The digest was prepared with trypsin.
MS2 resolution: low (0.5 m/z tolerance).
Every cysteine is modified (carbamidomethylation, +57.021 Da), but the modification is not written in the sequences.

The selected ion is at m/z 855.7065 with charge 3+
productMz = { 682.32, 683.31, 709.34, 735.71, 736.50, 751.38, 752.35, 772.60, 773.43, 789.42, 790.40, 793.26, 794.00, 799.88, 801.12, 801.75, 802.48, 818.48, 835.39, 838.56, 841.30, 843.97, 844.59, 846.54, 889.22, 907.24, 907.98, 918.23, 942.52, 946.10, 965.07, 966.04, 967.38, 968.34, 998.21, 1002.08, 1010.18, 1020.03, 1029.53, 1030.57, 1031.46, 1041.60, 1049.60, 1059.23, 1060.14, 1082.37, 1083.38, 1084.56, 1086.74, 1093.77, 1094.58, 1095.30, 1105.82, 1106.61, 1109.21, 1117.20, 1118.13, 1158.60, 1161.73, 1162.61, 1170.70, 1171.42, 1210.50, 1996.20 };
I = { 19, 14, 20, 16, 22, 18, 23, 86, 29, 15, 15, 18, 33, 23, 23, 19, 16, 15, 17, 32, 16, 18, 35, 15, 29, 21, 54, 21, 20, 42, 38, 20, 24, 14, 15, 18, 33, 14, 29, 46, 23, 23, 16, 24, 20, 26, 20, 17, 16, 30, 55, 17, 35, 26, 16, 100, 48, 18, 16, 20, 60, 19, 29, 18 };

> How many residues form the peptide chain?
The peptide has 21 residues.

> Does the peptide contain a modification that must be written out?
Nope.

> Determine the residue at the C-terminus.
Lysine, symbol K.

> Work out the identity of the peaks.
* 682.32 = y5
* 967.38 = y8
* 1082.37 = y9
* 1210.50 = y10
* 735.71 = y12²⁺
* 793.26 = y13²⁺
* 907.24 = y15²⁺
* 965.07 = y16²⁺
* 1029.53 = y17²⁺
* 1093.77 = y18²⁺
* 772.60 = y19³⁺
* 752.35 = b6
* 1095.30 = b9
* 799.88 = b13²⁺
* 942.52 = b16²⁺
* 1117.20 = b19²⁺
* 968.34 = y8 isotope
* 1083.38 = y9 isotope

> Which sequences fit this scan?
1) YSKEEDLDDMEKDLGDEYGWK (99%)